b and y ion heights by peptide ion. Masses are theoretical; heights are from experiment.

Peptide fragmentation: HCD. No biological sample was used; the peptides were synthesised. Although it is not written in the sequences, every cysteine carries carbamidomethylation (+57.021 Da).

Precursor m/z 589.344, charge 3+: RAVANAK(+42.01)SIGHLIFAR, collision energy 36
175.1190 = 32 y1
246.1561 = 9 y2
327.2139 = 9 b3
377.2219 = 3 b7²⁺
378.7294 = 24 y6²⁺
393.2245 = 25 y3
398.2510 = 10 b4
407.2401 = 15 y7²⁺
420.7379 = 15 b8²⁺
463.7822 = 3 y8²⁺
506.3085 = 65 y4
512.2939 = 27 b5
574.3202 = 23 b11²⁺
583.3311 = 44 b6
592.3510 = 3 y10²⁺
619.3926 = 78 y5
630.8622 = 14 b12²⁺
687.4042 = 3 b13²⁺
753.4366 = 28 b7
756.4515 = 34 y6
796.4570 = 5 b15²⁺
813.4730 = 100 y7
840.4686 = 43 b8
926.5571 = 35 y8
1010.5742 = 37 b10
1013.5891 = 53 y9
1183.6946 = 3 y10

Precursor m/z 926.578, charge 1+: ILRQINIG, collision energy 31
227.1754 = 17 b2
383.2765 = 100 b3
416.2504 = 8 y4
511.3351 = 26 b4
624.4191 = 13 b5
700.4100 = 16 y6
738.4621 = 38 b6
851.5461 = 41 b7

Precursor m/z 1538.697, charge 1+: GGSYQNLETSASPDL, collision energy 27
344.1816 = 25 y3
431.2137 = 14 y4
589.2828 = 11 y6
607.2471 = 5 b6
690.3304 = 15 y7
720.3311 = 31 b7
819.3730 = 21 y8
849.3737 = 34 b8
950.4214 = 38 b9
1037.4534 = 27 b10
1108.4906 = 47 b11
1195.5226 = 100 b12

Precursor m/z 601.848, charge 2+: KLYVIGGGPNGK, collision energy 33
147.1128 = 5 y1
204.1343 = 11 y2
242.1863 = 15 b2
318.1772 = 3 y3
405.2496 = 15 b3
415.2299 = 22 y4
472.2514 = 20 y5
504.3181 = 17 b4
529.2729 = 24 y6
586.2944 = 100 y7
617.4021 = 9 b5
674.4236 = 1 b6
699.3784 = 86 y8
731.4450 = 1 b7
788.4665 = 6 b8
798.4468 = 46 y9
961.5101 = 79 y10
999.5622 = 3 b10
1056.5836 = 3 b11
1074.5942 = 31 y11

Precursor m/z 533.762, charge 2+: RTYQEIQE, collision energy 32
148.0604 = 14 y1
258.1561 = 2 b2
275.1426 = 3 b4²⁺
276.1190 = 9 y2
339.6639 = 5 b5²⁺
421.2194 = 8 b3
549.2780 = 20 b4
678.3206 = 100 b5
791.4046 = 40 b6
919.4632 = 15 b7

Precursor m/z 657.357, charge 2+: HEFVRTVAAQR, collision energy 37
175.1190 = 100 y1
267.1088 = 83 b2
414.1772 = 15 b3
435.2350 = 8 b7²⁺
524.3065 = 56 y9²⁺
588.8278 = 12 y10²⁺
645.3679 = 26 y6
869.4628 = 9 b7
940.4999 = 11 b8
1011.5370 = 12 b9

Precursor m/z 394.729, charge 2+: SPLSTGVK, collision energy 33
147.1128 = 36 y1
185.0921 = 30 b2
246.1812 = 12 y2
298.1761 = 8 b3
303.2027 = 19 y3
351.2133 = 70 y7²⁺
385.2082 = 1 b4
404.2504 = 25 y4
491.2824 = 100 y5
604.3665 = 99 y6
701.4192 = 14 y7

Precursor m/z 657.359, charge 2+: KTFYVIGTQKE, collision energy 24
276.1554 = 67 y2
562.2831 = 100 y5
639.3501 = 100 b5
675.3672 = 67 y6
752.4341 = 67 b6
1038.5619 = 33 b9
1084.5674 = 67 y9
1185.6150 = 67 y10

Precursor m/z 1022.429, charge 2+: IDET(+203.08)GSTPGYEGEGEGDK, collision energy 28
147.1128 = 1 y1
229.1183 = 9 b2
319.1612 = 6 y3
358.1609 = 6 b3
505.2253 = 5 y5
569.2384 = 2 y11²⁺
691.2893 = 14 y7
820.3319 = 9 y8
983.3953 = 2 y9
1040.4167 = 5 y10
1137.4695 = 100 y11
1238.5172 = 15 y12
1325.5492 = 6 y13
1382.5707 = 10 y14

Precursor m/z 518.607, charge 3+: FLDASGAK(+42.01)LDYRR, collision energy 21
261.1598 = 9 b2
376.1867 = 3 b3
510.7829 = 4 y8²⁺
554.2989 = 8 y9²⁺
589.8174 = 10 y10²⁺
647.3309 = 100 y11²⁺
703.8730 = 12 y12²⁺

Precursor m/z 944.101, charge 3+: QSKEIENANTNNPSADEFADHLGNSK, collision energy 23
216.0979 = 7 b2
234.1448 = 7 y2
405.2092 = 21 y4
494.7460 = 14 y9²⁺
518.2933 = 14 y5
559.2673 = 14 y10²⁺
586.3195 = 14 b5
655.3522 = 14 y6
672.3129 = 7 b12²⁺
744.3417 = 100 y14²⁺
770.3792 = 14 y7
801.3632 = 14 y15²⁺
841.4163 = 21 y8
857.3874 = 7 b16²⁺
858.3846 = 21 y16²⁺
900.4421 = 14 b8
988.4847 = 14 y9
1001.4485 = 7 y19²⁺
1058.4700 = 14 y20²⁺
1117.5272 = 14 y10
1122.9912 = 14 y21²⁺
1213.5464 = 14 b22²⁺
1232.5542 = 21 y11
1303.5913 = 14 y12
1343.6187 = 14 b12
1390.6233 = 7 y13
1487.6761 = 43 y14
1601.7190 = 7 y15